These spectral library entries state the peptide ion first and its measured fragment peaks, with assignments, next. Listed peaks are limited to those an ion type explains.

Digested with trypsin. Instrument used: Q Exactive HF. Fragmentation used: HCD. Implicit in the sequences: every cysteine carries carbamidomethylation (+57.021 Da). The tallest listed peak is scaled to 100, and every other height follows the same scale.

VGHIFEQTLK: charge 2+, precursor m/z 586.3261
101.07 [22] Q immonium, 102.06 [11] E immonium, 110.07 [100] H immonium, 120.08 [20] F immonium, 129.10 [80] a2
130.09 [37] y1-NH3, 147.11 [41] y1, 260.20 [16] y2, 294.16 [83] b3, 359.16 [12] int EQT
508.28 [41] y8²⁺, 618.34 [15] y5, 765.41 [66] y6, 878.50 [53] y7
Match probability: 0.99